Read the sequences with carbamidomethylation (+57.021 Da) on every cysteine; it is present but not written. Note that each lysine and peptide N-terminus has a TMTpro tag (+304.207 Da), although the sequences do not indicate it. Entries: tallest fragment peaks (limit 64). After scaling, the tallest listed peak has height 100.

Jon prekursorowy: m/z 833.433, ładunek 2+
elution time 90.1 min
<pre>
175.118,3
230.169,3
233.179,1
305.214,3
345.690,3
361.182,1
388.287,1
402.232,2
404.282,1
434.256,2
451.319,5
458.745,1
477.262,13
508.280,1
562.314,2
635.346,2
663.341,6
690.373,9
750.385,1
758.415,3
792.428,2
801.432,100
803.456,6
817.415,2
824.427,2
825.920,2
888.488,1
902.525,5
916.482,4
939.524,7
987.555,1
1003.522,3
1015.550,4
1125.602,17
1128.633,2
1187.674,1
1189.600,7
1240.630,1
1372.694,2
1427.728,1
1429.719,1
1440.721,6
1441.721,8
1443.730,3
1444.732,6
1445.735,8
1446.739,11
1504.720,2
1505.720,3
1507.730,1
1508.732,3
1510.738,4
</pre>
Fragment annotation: 175.12 is y1; 750.39 is y6; 1003.52 is y9; 1189.60 is y10; 477.26 is b2; 663.34 is b3; 817.42 is b5; 916.48 is b6; 1015.55 is b7; 1128.63 is b8; 939.52 is y9-CH4SO; 1125.60 is y10-CH4SO; 1240.63 is y11-CH4SO; 635.35 is a3; 888.49 is a6; 987.56 is a7; 801.43 is parent-CH4SO(2+); 824.43 is parent-H2O(2+); 305.21 is intact tag
Leading candidate: GDWPGVVLSM(ox)ER
Confidence: firm, 99%
Chemical formula: C67[13C]7H117N17[15N]2O22S
Share of listed intensity explained: 61%
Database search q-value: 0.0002
Protein's organism: Homo sapiens
Stretches of unproven order: G1-D2, P4-G5, S9-E11

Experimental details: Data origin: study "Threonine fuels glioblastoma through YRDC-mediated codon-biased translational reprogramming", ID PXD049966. Derived from Homo sapiens. Experimental condition: strain: GSC456; material: glioblastoma stem cells; health: glioblastoma; fraction: 04. Proteins were proteolysed with trypsin. Measured on Orbitrap Fusion Lumos (HCD).